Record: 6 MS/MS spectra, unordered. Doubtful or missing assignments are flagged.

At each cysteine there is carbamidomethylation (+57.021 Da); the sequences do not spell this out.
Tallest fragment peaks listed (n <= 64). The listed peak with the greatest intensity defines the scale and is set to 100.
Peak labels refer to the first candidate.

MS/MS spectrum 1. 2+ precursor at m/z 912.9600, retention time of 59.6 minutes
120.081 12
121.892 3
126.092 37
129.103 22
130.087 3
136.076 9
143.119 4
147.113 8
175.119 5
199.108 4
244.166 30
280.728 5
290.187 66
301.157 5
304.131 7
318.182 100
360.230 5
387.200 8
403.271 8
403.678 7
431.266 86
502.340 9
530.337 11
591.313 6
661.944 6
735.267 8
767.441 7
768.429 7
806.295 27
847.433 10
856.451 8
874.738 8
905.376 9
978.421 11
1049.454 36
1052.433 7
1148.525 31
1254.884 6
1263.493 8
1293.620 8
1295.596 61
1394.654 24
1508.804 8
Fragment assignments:
m/z 147.113: y1+ +K
m/z 244.166: y2+ +P
m/z 978.421: y8+
m/z 1049.454: y9+ +A
m/z 1148.525: y10+ +V
m/z 1295.596: y11+ +F
m/z 1394.654: y12+ +V
m/z 318.182: b2+ +K(+42.01)F
m/z 431.266: b3+ +L
m/z 530.337: b4+ +V
m/z 129.103: y1-H2O+
m/z 130.087: y1-NH3+
m/z 301.157: b2-NH3+
m/z 143.119: a1+
m/z 290.187: a2+
m/z 403.271: a3+
m/z 502.340: a4+
m/z 360.230: internal FLV
m/z 120.081: imm(F)
m/z 126.092: imm(K(ac)-NH3)
Match: K(+42.01)FLVFVANFDENDPK 0.70; (+42.01)-KFLVFVANFDENDPK 0.25
The doubt is over which residue is modified.
Protein's organism: Homo sapiens

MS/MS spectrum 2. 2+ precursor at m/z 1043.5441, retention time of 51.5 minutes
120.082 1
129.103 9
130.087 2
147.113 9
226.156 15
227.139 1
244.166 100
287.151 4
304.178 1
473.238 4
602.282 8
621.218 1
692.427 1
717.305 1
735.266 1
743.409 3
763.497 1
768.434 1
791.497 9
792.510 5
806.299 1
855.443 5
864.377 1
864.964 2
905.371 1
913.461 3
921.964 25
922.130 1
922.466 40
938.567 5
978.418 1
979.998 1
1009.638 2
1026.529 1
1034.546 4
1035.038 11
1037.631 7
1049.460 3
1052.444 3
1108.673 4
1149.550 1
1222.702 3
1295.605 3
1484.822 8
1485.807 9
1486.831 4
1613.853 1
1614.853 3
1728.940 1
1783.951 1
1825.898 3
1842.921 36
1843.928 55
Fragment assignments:
m/z 147.113: y1+ +K
m/z 244.166: y2+ +P
m/z 473.238: y4+ +ND
m/z 602.282: y5+ +E
m/z 717.305: y6+ +D
m/z 864.377: y7+ +F
m/z 978.418: y8+ +N
m/z 1049.460: y9+ +A
m/z 1295.605: y11+ +FV
m/z 304.178: b2+ +FR
m/z 692.427: b5+ +KFL
m/z 791.497: b6+ +V
m/z 938.567: b7+ +F
m/z 1037.631: b8+ +V
m/z 1108.673: b9+ +A
m/z 1222.702: b10+ +N
m/z 1484.822: b12+ +FD
m/z 1613.853: b13+ +E
m/z 1842.921: b15+ +ND
m/z 921.964: b15++
m/z 129.103: y1-H2O+
m/z 130.087: y1-NH3+
m/z 226.156: y2-H2O+
m/z 227.139: y2-NH3+
m/z 287.151: b2-NH3+
m/z 855.443: b14-H2O++
m/z 1825.898: b15-NH3+
m/z 913.461: b15-NH3++
m/z 763.497: a6+
m/z 1009.638: a8+
m/z 1034.546: precursor-H2O++
m/z 1035.038: precursor-NH3++
m/z 120.082: imm(F)
m/z 922.466: b15++ isotope
m/z 1843.928: b15+ isotope
Match: FRKFLVFVANFDENDPK 0.99
Molecular formula: C99H144N24O26; Bond coverage: 12 of 16; Protein's organism: Homo sapiens

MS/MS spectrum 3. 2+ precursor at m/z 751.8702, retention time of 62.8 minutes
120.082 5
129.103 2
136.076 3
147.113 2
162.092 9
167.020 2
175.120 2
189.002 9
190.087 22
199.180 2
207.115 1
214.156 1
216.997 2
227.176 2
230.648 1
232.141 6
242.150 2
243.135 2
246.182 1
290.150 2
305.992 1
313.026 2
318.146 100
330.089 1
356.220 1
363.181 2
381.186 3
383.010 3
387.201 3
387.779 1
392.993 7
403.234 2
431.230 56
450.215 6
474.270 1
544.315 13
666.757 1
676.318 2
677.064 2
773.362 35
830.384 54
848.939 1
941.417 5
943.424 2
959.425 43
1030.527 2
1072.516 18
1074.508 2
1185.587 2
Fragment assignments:
m/z 175.120: y1+ +R
m/z 232.141: y2+ +G
m/z 363.181: y3+ +M
m/z 450.215: y4+ +S
m/z 773.362: y7+ +PPE
m/z 830.384: y8+ +G
m/z 959.425: y9+ +E
m/z 1072.516: y10+ +L
m/z 1185.587: y11+ +L
m/z 190.087: b1+ +(+42.01)-F
m/z 318.146: b2+ +Q
m/z 431.230: b3+ +L
m/z 544.315: b4+ +L
m/z 941.417: y9-H2O+
m/z 162.092: a1+
m/z 290.150: a2+
m/z 403.234: a3+
m/z 199.180: internal LL-CO
m/z 214.156: internal QL-CO
m/z 227.176: internal LL
m/z 242.150: internal QL
m/z 243.135: internal LE
m/z 356.220: internal LLE
m/z 120.082: imm(F)
Match: (+42.01)-FQLLEGPPESMGR 0.99
Molecular formula: C66H103N17O21S; Bond coverage: 10 of 12; Protein's organism: Homo sapiens

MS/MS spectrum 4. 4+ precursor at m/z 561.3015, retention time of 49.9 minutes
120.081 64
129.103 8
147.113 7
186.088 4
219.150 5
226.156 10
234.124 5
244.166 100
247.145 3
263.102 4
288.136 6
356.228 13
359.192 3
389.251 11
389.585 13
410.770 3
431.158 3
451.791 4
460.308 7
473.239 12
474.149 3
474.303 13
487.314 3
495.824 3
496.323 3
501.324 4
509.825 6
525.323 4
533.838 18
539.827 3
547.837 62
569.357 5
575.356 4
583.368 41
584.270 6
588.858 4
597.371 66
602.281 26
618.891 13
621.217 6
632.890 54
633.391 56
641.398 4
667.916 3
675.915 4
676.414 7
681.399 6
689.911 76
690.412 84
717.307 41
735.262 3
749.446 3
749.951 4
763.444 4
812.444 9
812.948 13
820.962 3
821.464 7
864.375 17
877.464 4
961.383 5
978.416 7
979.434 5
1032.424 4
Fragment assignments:
m/z 147.113: y1+ +K
m/z 244.166: y2+ +P
m/z 359.192: y3+ +D
m/z 473.239: y4+ +N
m/z 602.281: y5+ +E
m/z 717.307: y6+ +D
m/z 864.375: y7+ +F
m/z 978.416: y8+ +N
m/z 474.303: b7++
m/z 547.837: b8++ +F
m/z 597.371: b9++ +V
m/z 632.890: b10++ +A
m/z 689.911: b11++ +N
m/z 763.444: b12++ +F
m/z 820.962: b13++ +D
m/z 129.103: y1-H2O+
m/z 226.156: y2-H2O+
m/z 584.270: y5-H2O+
m/z 1032.424: y9-NH3+
m/z 588.858: b9-NH3++
m/z 681.399: b11-NH3++
m/z 812.444: b13-NH3++
m/z 186.088: internal AN
m/z 219.150: internal VF-CO
m/z 247.145: internal VF
m/z 263.102: internal FD
m/z 474.149: internal DEND
m/z 120.081: imm(F)
m/z 633.391: b10++ isotope
m/z 690.412: b11++ isotope
m/z 812.948: b13-NH3++ isotope
m/z 821.464: b13++ isotope
Match: RFRKFLVFVANFDENDPK 0.99
Molecular formula: C105H156N28O27; Bond coverage: 11 of 17; Protein's organism: Homo sapiens

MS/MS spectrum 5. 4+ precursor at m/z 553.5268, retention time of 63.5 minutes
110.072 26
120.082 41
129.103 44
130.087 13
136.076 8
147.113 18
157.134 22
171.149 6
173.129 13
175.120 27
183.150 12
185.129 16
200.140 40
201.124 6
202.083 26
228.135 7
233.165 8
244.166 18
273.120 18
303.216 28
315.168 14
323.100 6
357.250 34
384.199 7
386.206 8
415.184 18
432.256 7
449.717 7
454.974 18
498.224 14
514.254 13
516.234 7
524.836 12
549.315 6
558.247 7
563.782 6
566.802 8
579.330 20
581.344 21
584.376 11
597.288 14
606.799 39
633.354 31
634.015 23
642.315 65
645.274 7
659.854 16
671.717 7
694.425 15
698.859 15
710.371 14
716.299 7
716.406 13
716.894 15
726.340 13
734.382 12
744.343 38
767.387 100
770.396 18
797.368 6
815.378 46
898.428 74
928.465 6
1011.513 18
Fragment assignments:
m/z 175.120: y1+ +R
m/z 303.216: y2+ +K
m/z 432.256: y3+ +E
m/z 579.330: y4+ +F
m/z 710.371: y5+ +M
m/z 767.387: y6+ +G
m/z 384.199: y6++
m/z 898.428: y7+ +M
m/z 449.717: y7++
m/z 1011.513: y8+ +L
m/z 606.799: y10++ +SN
m/z 642.315: y11++ +A
m/z 698.859: y12++ +L
m/z 734.382: y13++ +A
m/z 514.254: b5+
m/z 744.343: b7+ +TE
m/z 815.378: b8+ +A
m/z 928.465: b9+ +L
m/z 597.288: b6-H2O+
m/z 726.340: b7-H2O+
m/z 797.368: b8-H2O+
m/z 157.134: internal AL-CO
m/z 185.129: internal AL
m/z 200.140: internal NL-CO
m/z 202.083: internal SN
m/z 228.135: internal NL
m/z 273.120: internal ASN
m/z 315.168: internal SNL
m/z 386.206: internal LASN
m/z 415.184: internal PSTE
m/z 516.234: internal PSTET
m/z 645.274: internal PSTETE
m/z 120.082: imm(F)
Match: VPSTETEALASNLMGMFEKR 0.98
Molecular formula: C94H155N25O32S2; Bond coverage: 13 of 19; Protein's organism: Homo sapiens

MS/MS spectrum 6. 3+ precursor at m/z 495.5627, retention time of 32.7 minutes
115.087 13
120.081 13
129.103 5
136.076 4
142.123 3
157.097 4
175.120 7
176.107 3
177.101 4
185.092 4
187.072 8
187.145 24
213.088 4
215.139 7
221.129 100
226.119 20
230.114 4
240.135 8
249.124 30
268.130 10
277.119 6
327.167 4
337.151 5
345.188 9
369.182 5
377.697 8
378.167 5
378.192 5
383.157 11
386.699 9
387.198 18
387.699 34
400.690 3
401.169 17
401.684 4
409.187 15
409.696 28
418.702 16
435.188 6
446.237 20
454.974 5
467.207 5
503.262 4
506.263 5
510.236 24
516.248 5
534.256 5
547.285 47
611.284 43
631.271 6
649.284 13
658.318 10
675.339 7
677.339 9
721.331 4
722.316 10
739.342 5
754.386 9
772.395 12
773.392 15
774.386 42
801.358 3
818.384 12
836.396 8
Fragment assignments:
m/z 175.120: y1+ +R
m/z 409.187: y3+ +SM(+15.99)
m/z 510.236: y4+ +T
m/z 611.284: y5+ +T
m/z 739.342: y6+ +Q
m/z 836.396: y7+ +P
m/z 418.702: y7++
m/z 249.124: b2+ +TF
m/z 378.167: b3+ +E
m/z 435.188: b4+ +G
m/z 534.256: b5+ +V
m/z 649.284: b6+ +D
m/z 345.188: y3-CH4SO+
m/z 446.237: y4-CH4SO+
m/z 547.285: y5-CH4SO+
m/z 675.339: y6-CH4SO+
m/z 721.331: y6-H2O+
m/z 722.316: y6-NH3+
m/z 772.395: y7-CH4SO+
m/z 818.384: y7-H2O+
m/z 386.699: y7-CH4SO++
m/z 409.696: y7-H2O++
m/z 467.207: y8-H2O++
m/z 516.248: b5-H2O+
m/z 631.271: b6-H2O+
m/z 221.129: a2+
m/z 506.263: a5+
m/z 129.103: internal GV-CO
m/z 157.097: internal GV
m/z 185.092: internal DP-CO
m/z 187.072: internal EG
m/z 213.088: internal DP
m/z 226.119: internal PQ
m/z 230.114: internal QT
m/z 277.119: internal FE
m/z 327.167: internal PQT
m/z 401.169: internal EGVD
m/z 120.081: imm(F)
Match: TFEGVDPQTTSM(+15.99)R 0.99
Molecular formula: C61H97N17O24S; Bond coverage: 10 of 12; Protein's organism: Homo sapiens

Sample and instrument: The sample comes from Homo sapiens. Enzymatic digestion was performed using trypsin. Precursor fragmentation: HCD.